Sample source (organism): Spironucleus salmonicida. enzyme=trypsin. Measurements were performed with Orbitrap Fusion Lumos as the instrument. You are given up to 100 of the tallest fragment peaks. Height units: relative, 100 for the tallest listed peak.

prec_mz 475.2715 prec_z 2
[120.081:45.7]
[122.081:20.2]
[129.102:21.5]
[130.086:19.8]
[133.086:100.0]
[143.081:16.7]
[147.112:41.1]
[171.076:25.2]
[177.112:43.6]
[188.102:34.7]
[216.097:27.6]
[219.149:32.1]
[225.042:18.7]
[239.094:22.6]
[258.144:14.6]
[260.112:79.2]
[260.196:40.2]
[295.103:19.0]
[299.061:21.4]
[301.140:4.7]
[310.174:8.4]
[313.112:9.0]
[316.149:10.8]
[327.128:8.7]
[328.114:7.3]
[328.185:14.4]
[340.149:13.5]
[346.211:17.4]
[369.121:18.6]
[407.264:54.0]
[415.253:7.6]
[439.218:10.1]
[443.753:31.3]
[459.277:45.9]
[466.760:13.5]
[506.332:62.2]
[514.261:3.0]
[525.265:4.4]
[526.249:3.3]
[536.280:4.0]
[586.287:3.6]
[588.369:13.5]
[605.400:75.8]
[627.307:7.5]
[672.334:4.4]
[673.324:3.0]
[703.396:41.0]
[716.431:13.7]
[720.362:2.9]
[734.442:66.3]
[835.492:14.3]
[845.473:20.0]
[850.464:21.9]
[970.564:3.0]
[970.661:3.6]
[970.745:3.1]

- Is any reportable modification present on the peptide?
  No, there is none to report.

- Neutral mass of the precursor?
  948.528 Da, the result of (m/z minus 1.00728) times 2.

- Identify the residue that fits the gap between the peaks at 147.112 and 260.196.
  Measured gap 113.084 versus residue mass 113.084: a match to leucine or isoleucine (L/I).

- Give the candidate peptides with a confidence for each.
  {"NTEVVFIK": "almost certain"}

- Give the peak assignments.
  147.112: y1
260.196: y2
407.264: y3
506.332: y4
605.400: y5
734.442: y6
835.492: y7
216.097: b2
129.102: y1-H2O
130.086: y1-NH3
588.369: y5-NH3
716.431: y6-H2O
327.128: b3-H2O
328.114: b3-NH3
525.265: b5-H2O
526.249: b5-NH3
672.334: b6-H2O
673.324: b6-NH3
188.102: a2
466.760: precursor-NH3²⁺
310.174: internal EVV-H2O
328.185: internal EVV
346.211: internal VVF
120.081: imm(F)